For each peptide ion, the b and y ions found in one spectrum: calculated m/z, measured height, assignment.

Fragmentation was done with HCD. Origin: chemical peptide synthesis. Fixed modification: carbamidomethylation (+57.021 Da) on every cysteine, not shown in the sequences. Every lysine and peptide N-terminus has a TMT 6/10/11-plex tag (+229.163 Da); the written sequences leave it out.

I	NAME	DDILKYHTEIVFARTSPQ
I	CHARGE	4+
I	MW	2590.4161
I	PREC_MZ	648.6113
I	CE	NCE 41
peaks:
522.329 / 100 [b5²⁺]
603.860 / 96 [b6²⁺]
806.416 / 43 [y7]
460.224 / 32 [b2]
244.129 / 30 [y2]
905.484 / 30 [y8]
482.278 / 22 [b8³⁺]
147.076 / 21 [y1]
525.292 / 21 [b9³⁺]
573.308 / 17 [b3]
1018.568 / 17 [y9]
686.392 / 15 [b4]
787.435 / 14 [b9²⁺]
672.390 / 12 [b7²⁺]
448.596 / 11 [b7³⁺]
659.347 / 11 [y6]
331.161 / 9 [y3]
1147.611 / 9 [y10]
345.197 / 8 [b1]
574.309 / 5 [y10²⁺]
588.310 / 5 [y5]
562.987 / 4 [b10³⁺]
843.977 / 4 [b10²⁺]
893.511 / 4 [b11²⁺]
1248.658 / 4 [y11]
722.914 / 3 [b8²⁺]
432.209 / 2 [y4]

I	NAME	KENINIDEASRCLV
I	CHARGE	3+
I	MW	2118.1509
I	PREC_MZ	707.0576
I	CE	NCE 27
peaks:
707.901 / 100 [b8²⁺]
643.379 / 49 [b7²⁺]
529.324 / 29 [b5²⁺]
585.866 / 23 [b6²⁺]
472.302 / 20 [b4²⁺]
415.760 / 17 [b3²⁺]
834.414 / 17 [y7]
358.739 / 11 [b2²⁺]
705.371 / 11 [y6]
743.419 / 11 [b9²⁺]
949.441 / 11 [y8]
1062.525 / 6 [y9]
294.218 / 3 [b1²⁺]
634.334 / 3 [y5]
786.935 / 3 [b10²⁺]

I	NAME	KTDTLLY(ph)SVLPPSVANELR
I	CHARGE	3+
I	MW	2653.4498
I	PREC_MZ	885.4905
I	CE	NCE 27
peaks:
885.496 / 100 [b11²⁺]
836.970 / 46 [b10²⁺]
982.532 / 31 [y9]
491.769 / 19 [y9²⁺]
780.428 / 18 [b9²⁺]
730.894 / 9 [b8²⁺]
1095.616 / 7 [y10]
687.378 / 6 [b7²⁺]
565.863 / 5 [b6²⁺]
402.255 / 4 [b3²⁺]
509.321 / 4 [b5²⁺]
1672.933 / 2 [b10]
452.779 / 1 [b4²⁺]
548.311 / 1 [y10²⁺]
1281.716 / 1 [y12]

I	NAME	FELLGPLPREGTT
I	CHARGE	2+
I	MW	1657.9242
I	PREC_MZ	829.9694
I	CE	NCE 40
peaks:
506.281 / 100 [b2]
619.365 / 60 [b3]
789.471 / 50 [b5]
377.239 / 37 [b1]
732.449 / 30 [b4]
927.489 / 29 [y9]
1153.658 / 20 [y11]
660.331 / 19 [y6]
1040.573 / 19 [y10]
999.608 / 17 [b7]
1282.700 / 13 [y12]
870.468 / 11 [y8]
886.524 / 7 [b6]
626.884 / 5 [b9²⁺]
770.440 / 4 [b12²⁺]
120.066 / 3 [y1]
221.113 / 3 [y2]
691.406 / 3 [b10²⁺]
563.278 / 2 [y5]
773.415 / 2 [y7]

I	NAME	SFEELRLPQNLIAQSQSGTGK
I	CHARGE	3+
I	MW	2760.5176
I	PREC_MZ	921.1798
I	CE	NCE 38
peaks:
678.398 / 100 [y5]
722.393 / 96 [b10²⁺]
778.935 / 90 [b11²⁺]
893.489 / 77 [y7]
835.477 / 75 [b12²⁺]
591.366 / 74 [y4]
433.297 / 73 [y2]
496.274 / 50 [b6²⁺]
1092.585 / 49 [y9]
376.276 / 44 [y1]
870.996 / 39 [b13²⁺]
317.202 / 35 [b1]
534.345 / 34 [y3]
593.313 / 34 [b3]
1021.548 / 31 [y8]
935.025 / 30 [b14²⁺]
806.457 / 28 [y6]
1020.592 / 20 [y17²⁺]
464.271 / 15 [b2]
1205.669 / 13 [y10]
665.372 / 12 [b9²⁺]
991.541 / 12 [b6]
1042.571 / 11 [b16²⁺]
978.541 / 10 [b15²⁺]
1086.087 / 10 [b17²⁺]
552.816 / 8 [b7²⁺]
1104.625 / 7 [b7]
1085.113 / 6 [y18²⁺]
1443.779 / 6 [b10]
964.050 / 5 [y16²⁺]
1318.753 / 5 [y11]
1149.634 / 4 [y19²⁺]
1165.121 / 4 [b19²⁺]
1223.169 / 4 [y20²⁺]
1669.948 / 4 [b12]
1114.597 / 3 [b18²⁺]
1329.736 / 3 [b9]
1556.863 / 3 [b11]
1657.907 / 3 [y14]
829.457 / 2 [y14²⁺]
885.999 / 2 [y15²⁺]
511.277 / 1 [y8²⁺]

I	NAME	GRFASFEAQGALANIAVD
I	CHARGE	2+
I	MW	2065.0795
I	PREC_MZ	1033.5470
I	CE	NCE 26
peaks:
917.494 / 100 [b16²⁺]
881.976 / 78 [b15²⁺]
825.433 / 74 [b14²⁺]
967.028 / 72 [b17²⁺]
1024.541 / 24 [b7]
768.412 / 23 [b13²⁺]
732.893 / 17 [b12²⁺]
676.351 / 8 [b11²⁺]
1223.637 / 5 [b9]
895.499 / 4 [b6]
1464.780 / 4 [b12]
612.322 / 3 [b9²⁺]
1351.696 / 3 [b11]
1535.817 / 3 [b13]
233.113 / 2 [y2]
304.150 / 2 [y3]
640.833 / 2 [b10²⁺]
1095.578 / 2 [b8]
1280.658 / 2 [b10]
417.234 / 1 [y4]
531.277 / 1 [y5]
661.398 / 1 [b4]
715.398 / 1 [y7]
843.457 / 1 [y9]

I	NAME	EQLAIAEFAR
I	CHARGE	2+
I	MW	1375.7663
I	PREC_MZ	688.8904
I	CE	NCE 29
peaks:
984.556 / 100 [b7]
393.224 / 85 [y3]
671.393 / 70 [b4]
359.213 / 62 [b1]
784.477 / 61 [b5]
175.119 / 59 [y1]
1018.568 / 50 [y9]
777.425 / 42 [y7]
487.271 / 39 [b2]
855.514 / 34 [b6]
600.355 / 32 [b3]
1202.662 / 31 [b9]
890.509 / 29 [y8]
1131.625 / 29 [b8]
593.304 / 18 [y5]
706.388 / 17 [y6]
246.156 / 4 [y2]
522.267 / 3 [y4]

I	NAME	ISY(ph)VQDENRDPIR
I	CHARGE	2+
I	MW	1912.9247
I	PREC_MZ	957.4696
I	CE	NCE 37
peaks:
385.256 / 100 [y3]
175.119 / 21 [y1]
1015.470 / 20 [b6]
343.254 / 17 [b1]
899.469 / 17 [y7]
1529.683 / 13 [b10]
430.286 / 8 [b2]
500.283 / 7 [y4]
765.345 / 7 [b10²⁺]
673.316 / 5 [b3]
772.384 / 5 [b4]
770.427 / 4 [y6]
870.414 / 3 [b12²⁺]
1144.512 / 3 [b7]
1414.656 / 3 [b9]

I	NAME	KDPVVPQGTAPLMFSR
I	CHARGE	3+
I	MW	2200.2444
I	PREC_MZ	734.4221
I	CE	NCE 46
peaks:
351.731 / 100 [b2²⁺]
702.455 / 31 [b2]
400.258 / 25 [b3²⁺]
449.792 / 23 [b4²⁺]
750.397 / 19 [y6]
1204.614 / 19 [y11]
979.503 / 18 [y9]
587.428 / 11 [b1]
898.576 / 11 [b4]
175.119 / 10 [y1]
499.326 / 9 [b5²⁺]
821.434 / 7 [y7]
540.260 / 6 [y4]
1107.562 / 6 [y10]
294.218 / 5 [b1²⁺]
409.219 / 5 [y3]
799.508 / 5 [b3]
1499.804 / 5 [y14]
262.151 / 4 [y2]
997.645 / 4 [b5]
653.344 / 3 [y5]
922.482 / 3 [y8]
490.255 / 2 [y9²⁺]
640.392 / 2 [b8²⁺]
1303.683 / 2 [y12]

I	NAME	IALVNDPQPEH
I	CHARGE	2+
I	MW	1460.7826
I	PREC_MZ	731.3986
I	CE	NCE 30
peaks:
382.172 / 100 [y3]
855.514 / 70 [b6]
156.077 / 61 [y1]
607.283 / 36 [y5]
527.375 / 17 [b3]
626.444 / 15 [b4]
1080.625 / 14 [b8]
343.254 / 13 [b1]
414.291 / 12 [b2]
740.487 / 7 [b5]
285.119 / 4 [y2]
952.567 / 2 [b7]
1119.543 / 1 [y10]

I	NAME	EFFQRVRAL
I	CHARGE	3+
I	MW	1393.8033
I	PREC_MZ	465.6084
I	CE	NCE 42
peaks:
359.213 / 100 [b1]
506.281 / 96 [b2]
458.309 / 21 [y4]
653.350 / 20 [b3]
518.806 / 15 [y8²⁺]
469.258 / 14 [b5²⁺]
132.102 / 10 [y1]
203.139 / 5 [y2]
781.408 / 5 [b4]
445.272 / 3 [y7²⁺]
596.843 / 2 [b7²⁺]
307.708 / 1 [y5²⁺]